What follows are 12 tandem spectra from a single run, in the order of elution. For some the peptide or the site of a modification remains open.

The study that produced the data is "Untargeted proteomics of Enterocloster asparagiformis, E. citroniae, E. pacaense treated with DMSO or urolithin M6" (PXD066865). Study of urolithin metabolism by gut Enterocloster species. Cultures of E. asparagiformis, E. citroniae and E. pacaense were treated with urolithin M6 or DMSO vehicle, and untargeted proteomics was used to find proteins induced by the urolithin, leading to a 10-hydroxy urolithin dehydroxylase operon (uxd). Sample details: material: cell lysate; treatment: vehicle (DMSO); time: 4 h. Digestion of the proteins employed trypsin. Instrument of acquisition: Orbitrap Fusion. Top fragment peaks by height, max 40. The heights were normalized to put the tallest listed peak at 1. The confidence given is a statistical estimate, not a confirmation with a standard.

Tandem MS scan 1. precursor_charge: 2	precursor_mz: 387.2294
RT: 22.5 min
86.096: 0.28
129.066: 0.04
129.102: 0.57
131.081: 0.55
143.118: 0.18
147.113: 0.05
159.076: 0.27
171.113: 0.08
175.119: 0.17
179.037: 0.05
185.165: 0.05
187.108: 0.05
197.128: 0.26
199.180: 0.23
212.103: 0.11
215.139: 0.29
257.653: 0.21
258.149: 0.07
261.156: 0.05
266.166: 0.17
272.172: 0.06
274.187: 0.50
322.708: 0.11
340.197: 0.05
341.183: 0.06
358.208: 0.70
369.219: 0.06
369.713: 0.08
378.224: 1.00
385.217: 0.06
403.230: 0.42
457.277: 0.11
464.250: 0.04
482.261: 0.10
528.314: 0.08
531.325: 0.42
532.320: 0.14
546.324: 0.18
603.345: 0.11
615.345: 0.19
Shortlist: unidentified

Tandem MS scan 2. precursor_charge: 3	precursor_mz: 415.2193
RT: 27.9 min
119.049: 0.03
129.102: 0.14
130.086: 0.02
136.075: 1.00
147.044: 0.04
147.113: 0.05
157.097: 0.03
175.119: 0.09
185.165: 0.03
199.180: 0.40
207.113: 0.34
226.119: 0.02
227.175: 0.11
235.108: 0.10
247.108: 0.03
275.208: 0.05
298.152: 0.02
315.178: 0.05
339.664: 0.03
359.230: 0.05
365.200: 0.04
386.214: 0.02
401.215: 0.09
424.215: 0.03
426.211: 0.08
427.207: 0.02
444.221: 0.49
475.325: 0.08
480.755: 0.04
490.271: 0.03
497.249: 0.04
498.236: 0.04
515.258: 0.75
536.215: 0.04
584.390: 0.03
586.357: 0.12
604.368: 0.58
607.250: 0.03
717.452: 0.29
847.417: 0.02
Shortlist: unknown

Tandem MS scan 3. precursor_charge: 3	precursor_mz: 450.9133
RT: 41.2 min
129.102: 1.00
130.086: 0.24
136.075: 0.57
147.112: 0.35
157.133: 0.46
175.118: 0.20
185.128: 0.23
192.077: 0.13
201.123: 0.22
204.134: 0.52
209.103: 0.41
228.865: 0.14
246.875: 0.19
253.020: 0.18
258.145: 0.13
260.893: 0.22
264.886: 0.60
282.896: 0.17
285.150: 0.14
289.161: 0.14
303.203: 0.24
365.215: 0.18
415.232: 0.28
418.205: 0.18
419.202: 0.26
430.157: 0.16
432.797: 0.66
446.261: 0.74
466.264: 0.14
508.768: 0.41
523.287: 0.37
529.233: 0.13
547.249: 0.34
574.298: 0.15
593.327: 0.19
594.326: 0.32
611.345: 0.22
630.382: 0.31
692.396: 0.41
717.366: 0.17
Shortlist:
  AK[Carboxymethyl]KLEEAGYVGK (0.60)
  AKK[Carboxymethyl]LEEAGYVGK (0.10)
Fragment ions under the best match:
129.102: 1.00 y1-H2O+
130.086: 0.24 y1-NH3+
136.075: 0.57 immonium Y
147.112: 0.35 y1+
157.133: 0.46 none
175.118: 0.20 none
185.128: 0.23 none
192.077: 0.13 none
201.123: 0.22 none
204.134: 0.52 y2+
209.103: 0.41 none
228.865: 0.14 none
246.875: 0.19 none
253.020: 0.18 none
258.145: 0.13 b2+
260.893: 0.22 none
264.886: 0.60 none
282.896: 0.17 none
285.150: 0.14 none
289.161: 0.14 none
303.203: 0.24 y3+
365.215: 0.18 none
415.232: 0.28 none
418.205: 0.18 none
419.202: 0.26 none
430.157: 0.16 none
432.797: 0.66 none
446.261: 0.74 none
466.264: 0.14 y4+
508.768: 0.41 none
523.287: 0.37 y5+
529.233: 0.13 none
547.249: 0.34 none
574.298: 0.15 b10++
593.327: 0.19 none
594.326: 0.32 y6+
611.345: 0.22 b5-NH3+
630.382: 0.31 none
692.396: 0.41 none
717.366: 0.17 none

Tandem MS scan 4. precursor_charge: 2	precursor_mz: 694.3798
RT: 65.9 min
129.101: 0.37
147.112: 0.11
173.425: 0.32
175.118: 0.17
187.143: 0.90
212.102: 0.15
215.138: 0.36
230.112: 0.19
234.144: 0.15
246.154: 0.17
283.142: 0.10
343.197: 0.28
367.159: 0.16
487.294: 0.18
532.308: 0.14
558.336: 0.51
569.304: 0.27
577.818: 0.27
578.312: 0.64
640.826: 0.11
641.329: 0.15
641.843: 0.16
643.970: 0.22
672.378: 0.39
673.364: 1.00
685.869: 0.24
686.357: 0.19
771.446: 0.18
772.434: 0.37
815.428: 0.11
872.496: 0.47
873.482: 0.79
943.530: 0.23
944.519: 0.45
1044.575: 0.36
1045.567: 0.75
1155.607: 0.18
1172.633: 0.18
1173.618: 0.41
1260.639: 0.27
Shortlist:
  TIQTATVN[Deamidated]AQIAR (0.90)
Matched intensity: 61%
Fragment ions:
129.101: 0.37 none
147.112: 0.11 none
173.425: 0.32 none
175.118: 0.17 y1+
187.143: 0.90 a2+
212.102: 0.15 internal QT-H2O
215.138: 0.36 b2+
230.112: 0.19 internal QT
234.144: 0.15 none
246.154: 0.17 y2+
283.142: 0.10 none
343.197: 0.28 b3+
367.159: 0.16 none
487.294: 0.18 y4+
532.308: 0.14 none
558.336: 0.51 y5+
569.304: 0.27 none
577.818: 0.27 none
578.312: 0.64 y11-H2O++
640.826: 0.11 none
641.329: 0.15 none
641.843: 0.16 none
643.970: 0.22 none
672.378: 0.39 none
673.364: 1.00 y6+
685.869: 0.24 p-NH3++
686.357: 0.19 none
771.446: 0.18 none
772.434: 0.37 y7+
815.428: 0.11 none
872.496: 0.47 none
873.482: 0.79 y8+
943.530: 0.23 none
944.519: 0.45 y9+
1044.575: 0.36 none
1045.567: 0.75 y10+
1155.607: 0.18 y11-H2O+
1172.633: 0.18 none
1173.618: 0.41 y11+
1260.639: 0.27 none

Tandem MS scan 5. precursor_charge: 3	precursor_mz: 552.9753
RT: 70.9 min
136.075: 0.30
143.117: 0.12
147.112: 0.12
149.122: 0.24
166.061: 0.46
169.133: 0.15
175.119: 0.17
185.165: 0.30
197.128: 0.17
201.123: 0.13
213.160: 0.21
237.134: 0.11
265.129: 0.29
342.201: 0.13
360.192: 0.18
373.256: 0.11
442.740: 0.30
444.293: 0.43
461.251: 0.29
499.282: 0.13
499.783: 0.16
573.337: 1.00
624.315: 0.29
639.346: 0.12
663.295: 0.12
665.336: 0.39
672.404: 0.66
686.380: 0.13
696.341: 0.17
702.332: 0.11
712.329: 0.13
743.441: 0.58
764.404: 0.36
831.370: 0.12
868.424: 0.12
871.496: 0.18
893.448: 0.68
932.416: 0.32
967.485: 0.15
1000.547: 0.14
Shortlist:
  QKGLTQEQAVEAVVR at M+1 (0.99)
Matched intensity: 35%
Fragment ions:
136.075: 0.30 none
143.117: 0.12 none
147.112: 0.12 none
149.122: 0.24 none
166.061: 0.46 none
169.133: 0.15 none
175.119: 0.17 y1+
185.165: 0.30 none
197.128: 0.17 none
201.123: 0.13 none
213.160: 0.21 none
237.134: 0.11 none
265.129: 0.29 none
342.201: 0.13 none
360.192: 0.18 none
373.256: 0.11 y3+
442.740: 0.30 none
444.293: 0.43 y4+
461.251: 0.29 none
499.282: 0.13 none
499.783: 0.16 none
573.337: 1.00 y5+
624.315: 0.29 none
639.346: 0.12 b6-NH3+
663.295: 0.12 none
665.336: 0.39 none
672.404: 0.66 y6+
686.380: 0.13 none
696.341: 0.17 none
702.332: 0.11 none
712.329: 0.13 none
743.441: 0.58 y7+
764.404: 0.36 none
831.370: 0.12 none
868.424: 0.12 none
871.496: 0.18 y8+
893.448: 0.68 none
932.416: 0.32 none
967.485: 0.15 b9-NH3+
1000.547: 0.14 y9+

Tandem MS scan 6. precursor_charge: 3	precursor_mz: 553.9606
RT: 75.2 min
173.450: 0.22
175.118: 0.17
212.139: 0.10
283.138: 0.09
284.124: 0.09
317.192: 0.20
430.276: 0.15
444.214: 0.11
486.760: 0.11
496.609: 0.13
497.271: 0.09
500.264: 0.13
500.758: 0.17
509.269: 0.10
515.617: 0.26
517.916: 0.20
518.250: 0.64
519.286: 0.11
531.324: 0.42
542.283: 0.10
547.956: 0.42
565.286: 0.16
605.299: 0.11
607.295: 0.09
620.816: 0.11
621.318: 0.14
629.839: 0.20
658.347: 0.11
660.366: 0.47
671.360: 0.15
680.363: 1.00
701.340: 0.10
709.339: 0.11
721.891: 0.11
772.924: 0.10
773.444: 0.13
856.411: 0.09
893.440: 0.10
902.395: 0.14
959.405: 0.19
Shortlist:
  N[Deamidated]GKTEREALETLAAR (0.99)
Matched intensity: 56%
Fragment ions:
173.450: 0.22 none
175.118: 0.17 y1+
212.139: 0.10 none
283.138: 0.09 b3-H2O+
284.124: 0.09 b3-NH3+
317.192: 0.20 y3+
430.276: 0.15 y4+
444.214: 0.11 b8++
486.760: 0.11 none
496.609: 0.13 y13+++
497.271: 0.09 none
500.264: 0.13 none
500.758: 0.17 b9++
509.269: 0.10 none
515.617: 0.26 y14+++
517.916: 0.20 none
518.250: 0.64 none
519.286: 0.11 none
531.324: 0.42 y5+
542.283: 0.10 none
547.956: 0.42 p-H2O+++
565.286: 0.16 none
605.299: 0.11 none
607.295: 0.09 none
620.816: 0.11 none
621.318: 0.14 none
629.839: 0.20 y11++
658.347: 0.11 none
660.366: 0.47 y6+
671.360: 0.15 y12-H2O++
680.363: 1.00 y12++
701.340: 0.10 none
709.339: 0.11 none
721.891: 0.11 none
772.924: 0.10 y14++
773.444: 0.13 y7+
856.411: 0.09 none
893.440: 0.10 none
902.395: 0.14 none
959.405: 0.19 none

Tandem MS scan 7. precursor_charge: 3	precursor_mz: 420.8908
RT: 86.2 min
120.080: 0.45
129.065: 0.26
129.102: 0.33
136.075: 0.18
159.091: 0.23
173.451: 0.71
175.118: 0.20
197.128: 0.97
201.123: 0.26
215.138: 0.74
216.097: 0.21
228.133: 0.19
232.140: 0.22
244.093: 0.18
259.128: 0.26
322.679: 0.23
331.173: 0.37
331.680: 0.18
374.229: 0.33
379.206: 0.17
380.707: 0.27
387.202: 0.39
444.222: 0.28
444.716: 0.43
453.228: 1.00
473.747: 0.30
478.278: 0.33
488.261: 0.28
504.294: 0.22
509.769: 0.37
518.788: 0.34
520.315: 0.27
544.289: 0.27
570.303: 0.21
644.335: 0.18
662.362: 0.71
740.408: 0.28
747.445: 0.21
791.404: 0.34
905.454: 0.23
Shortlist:
  EIINETMVVGR (0.75)
Fragment ions:
120.080: 0.45 none
129.065: 0.26 none
129.102: 0.33 none
136.075: 0.18 none
159.091: 0.23 none
173.451: 0.71 none
175.118: 0.20 y1+
197.128: 0.97 none
201.123: 0.26 none
215.138: 0.74 a2+
216.097: 0.21 internal NE-CO
228.133: 0.19 internal IN
232.140: 0.22 y2+
244.093: 0.18 internal NE
259.128: 0.26 none
322.679: 0.23 y6-H2O++
331.173: 0.37 none
331.680: 0.18 none
374.229: 0.33 none
379.206: 0.17 none
380.707: 0.27 none
387.202: 0.39 y7-H2O++
444.222: 0.28 y8-H2O++
444.716: 0.43 y8-NH3++
453.228: 1.00 y8++
473.747: 0.30 none
478.278: 0.33 none
488.261: 0.28 none
504.294: 0.22 none
509.769: 0.37 y9++
518.788: 0.34 none
520.315: 0.27 none
544.289: 0.27 y5-NH3+
570.303: 0.21 none
644.335: 0.18 none
662.362: 0.71 y6+
740.408: 0.28 none
747.445: 0.21 none
791.404: 0.34 y7+
905.454: 0.23 y8+

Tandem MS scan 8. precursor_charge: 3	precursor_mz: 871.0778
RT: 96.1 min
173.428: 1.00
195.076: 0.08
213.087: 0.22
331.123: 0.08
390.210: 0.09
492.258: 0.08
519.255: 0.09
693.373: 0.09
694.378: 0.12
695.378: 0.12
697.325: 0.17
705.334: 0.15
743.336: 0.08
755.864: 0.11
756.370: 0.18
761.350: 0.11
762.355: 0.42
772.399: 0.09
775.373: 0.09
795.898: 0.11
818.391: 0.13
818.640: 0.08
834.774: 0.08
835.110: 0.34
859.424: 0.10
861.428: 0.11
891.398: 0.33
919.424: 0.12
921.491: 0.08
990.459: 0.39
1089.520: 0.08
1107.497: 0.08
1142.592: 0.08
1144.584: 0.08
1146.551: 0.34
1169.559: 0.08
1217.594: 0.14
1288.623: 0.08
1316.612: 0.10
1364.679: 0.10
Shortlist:
  RFSTPDASGSTSQAAGVVEGWEAGSR at M+1 (0.99)
Matched intensity: 48%
Fragment ions:
173.428: 1.00 none
195.076: 0.08 none
213.087: 0.22 internal PD
331.123: 0.08 internal DASG
390.210: 0.09 y4+
492.258: 0.08 b4+
519.255: 0.09 y5+
693.373: 0.09 none
694.378: 0.12 none
695.378: 0.12 none
697.325: 0.17 b14++
705.334: 0.15 y6+
743.336: 0.08 none
755.864: 0.11 none
756.370: 0.18 none
761.350: 0.11 b16++
762.355: 0.42 y7+
772.399: 0.09 none
775.373: 0.09 b7+
795.898: 0.11 none
818.391: 0.13 none
818.640: 0.08 none
834.774: 0.08 none
835.110: 0.34 none
859.424: 0.10 none
861.428: 0.11 none
891.398: 0.33 y8+
919.424: 0.12 b9+
921.491: 0.08 none
990.459: 0.39 y9+
1089.520: 0.08 y10+
1107.497: 0.08 b11+
1142.592: 0.08 none
1144.584: 0.08 none
1146.551: 0.34 y11+
1169.559: 0.08 none
1217.594: 0.14 y12+
1288.623: 0.08 y13+
1316.612: 0.10 none
1364.679: 0.10 none

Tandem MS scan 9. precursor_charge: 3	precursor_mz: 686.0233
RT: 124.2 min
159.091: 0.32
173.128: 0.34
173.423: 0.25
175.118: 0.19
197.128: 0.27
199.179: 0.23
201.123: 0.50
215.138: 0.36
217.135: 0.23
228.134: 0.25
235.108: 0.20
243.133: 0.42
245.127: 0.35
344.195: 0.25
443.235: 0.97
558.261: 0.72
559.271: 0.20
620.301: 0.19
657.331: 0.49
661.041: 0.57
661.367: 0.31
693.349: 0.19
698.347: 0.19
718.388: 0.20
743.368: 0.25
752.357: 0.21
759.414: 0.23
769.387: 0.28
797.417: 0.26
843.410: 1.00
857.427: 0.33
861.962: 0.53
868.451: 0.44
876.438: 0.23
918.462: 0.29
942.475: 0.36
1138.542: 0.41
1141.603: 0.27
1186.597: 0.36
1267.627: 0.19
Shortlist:
  AAEIQNAAVPFVWVDGPNR at M+2 (0.99)
Matched intensity: 54%
Fragment ions:
159.091: 0.32 immonium W
173.128: 0.34 none
173.423: 0.25 none
175.118: 0.19 y1+
197.128: 0.27 internal VP
199.179: 0.23 none
201.123: 0.50 none
215.138: 0.36 internal EI-CO
217.135: 0.23 internal PF-CO
228.134: 0.25 none
235.108: 0.20 none
243.133: 0.42 internal EI
245.127: 0.35 internal PF
344.195: 0.25 internal VPF
443.235: 0.97 y4+
558.261: 0.72 y5+
559.271: 0.20 none
620.301: 0.19 none
657.331: 0.49 y6+
661.041: 0.57 none
661.367: 0.31 none
693.349: 0.19 none
698.347: 0.19 b7+
718.388: 0.20 none
743.368: 0.25 none
752.357: 0.21 b8-NH3+
759.414: 0.23 none
769.387: 0.28 b8+
797.417: 0.26 none
843.410: 1.00 y7+
857.427: 0.33 none
861.962: 0.53 none
868.451: 0.44 b9+
876.438: 0.23 none
918.462: 0.29 none
942.475: 0.36 y8+
1138.542: 0.41 none
1141.603: 0.27 none
1186.597: 0.36 y10+
1267.627: 0.19 none

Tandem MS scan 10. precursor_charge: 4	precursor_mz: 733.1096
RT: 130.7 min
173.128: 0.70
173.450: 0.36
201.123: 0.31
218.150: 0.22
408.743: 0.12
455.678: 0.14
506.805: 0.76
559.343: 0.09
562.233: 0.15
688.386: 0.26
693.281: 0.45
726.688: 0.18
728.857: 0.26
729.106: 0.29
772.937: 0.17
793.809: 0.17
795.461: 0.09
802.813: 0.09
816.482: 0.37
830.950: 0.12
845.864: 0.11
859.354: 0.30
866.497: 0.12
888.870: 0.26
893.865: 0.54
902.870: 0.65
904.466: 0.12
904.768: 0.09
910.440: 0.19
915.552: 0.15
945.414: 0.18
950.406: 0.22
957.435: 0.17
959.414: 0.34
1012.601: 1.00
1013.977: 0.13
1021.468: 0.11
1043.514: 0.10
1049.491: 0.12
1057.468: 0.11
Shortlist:
  SLEENLGEAAAFDFGQSLPVKEEVLAK, carrying a calcium ion in place of two protons (+37.947 Da) at an undetermined site (0.40)
Fragment ions:
173.128: 0.70 a2+
173.450: 0.36 none
201.123: 0.31 b2+
218.150: 0.22 y2+
408.743: 0.12 y7++
455.678: 0.14 none
506.805: 0.76 y9++
559.343: 0.09 y5+
562.233: 0.15 none
688.386: 0.26 y6+
693.281: 0.45 none
726.688: 0.18 none
728.857: 0.26 p-NH3++++
729.106: 0.29 p-NH3++++ isotope
772.937: 0.17 y14++
793.809: 0.17 none
795.461: 0.09 none
802.813: 0.09 none
816.482: 0.37 y7+
830.950: 0.12 none
845.864: 0.11 none
859.354: 0.30 none
866.497: 0.12 none
888.870: 0.26 none
893.865: 0.54 none
902.870: 0.65 none
904.466: 0.12 none
904.768: 0.09 none
910.440: 0.19 y25+++
915.552: 0.15 y8+
945.414: 0.18 none
950.406: 0.22 none
957.435: 0.17 none
959.414: 0.34 none
1012.601: 1.00 y9+
1013.977: 0.13 none
1021.468: 0.11 none
1043.514: 0.10 none
1049.491: 0.12 none
1057.468: 0.11 none

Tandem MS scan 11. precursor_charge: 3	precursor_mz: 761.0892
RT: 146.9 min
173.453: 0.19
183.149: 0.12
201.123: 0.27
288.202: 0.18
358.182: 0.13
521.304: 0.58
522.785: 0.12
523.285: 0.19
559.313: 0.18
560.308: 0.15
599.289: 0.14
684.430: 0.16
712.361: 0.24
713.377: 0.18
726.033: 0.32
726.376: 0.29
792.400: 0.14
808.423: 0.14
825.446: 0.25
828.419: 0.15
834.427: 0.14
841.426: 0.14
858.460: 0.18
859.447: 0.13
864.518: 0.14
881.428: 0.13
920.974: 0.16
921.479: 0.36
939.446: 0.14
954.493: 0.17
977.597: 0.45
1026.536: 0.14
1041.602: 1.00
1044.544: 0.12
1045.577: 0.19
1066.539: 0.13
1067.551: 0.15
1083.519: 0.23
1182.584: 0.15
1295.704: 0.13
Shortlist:
  NLQDQILEVSVPM[Oxidation]LPVVELK at M+1 (0.90)
Matched intensity: 37%
Fragment ions:
173.453: 0.19 none
183.149: 0.12 none
201.123: 0.27 none
288.202: 0.18 none
358.182: 0.13 internal PM[Oxidation]L
521.304: 0.58 y9++
522.785: 0.12 none
523.285: 0.19 none
559.313: 0.18 none
560.308: 0.15 none
599.289: 0.14 none
684.430: 0.16 y6+
712.361: 0.24 b6+
713.377: 0.18 none
726.033: 0.32 none
726.376: 0.29 none
792.400: 0.14 none
808.423: 0.14 b7-NH3+
825.446: 0.25 b7+
828.419: 0.15 none
834.427: 0.14 none
841.426: 0.14 none
858.460: 0.18 none
859.447: 0.13 none
864.518: 0.14 none
881.428: 0.13 none
920.974: 0.16 none
921.479: 0.36 none
939.446: 0.14 none
954.493: 0.17 b8+
977.597: 0.45 y9-CH4SO+
1026.536: 0.14 none
1041.602: 1.00 y9+
1044.544: 0.12 none
1045.577: 0.19 none
1066.539: 0.13 none
1067.551: 0.15 none
1083.519: 0.23 none
1182.584: 0.15 none
1295.704: 0.13 none

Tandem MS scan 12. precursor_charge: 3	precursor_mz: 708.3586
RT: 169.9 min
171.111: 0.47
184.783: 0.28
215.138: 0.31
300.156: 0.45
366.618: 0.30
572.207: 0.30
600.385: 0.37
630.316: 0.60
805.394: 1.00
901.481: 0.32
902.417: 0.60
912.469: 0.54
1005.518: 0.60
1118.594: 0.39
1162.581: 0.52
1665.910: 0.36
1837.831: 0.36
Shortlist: no reliable match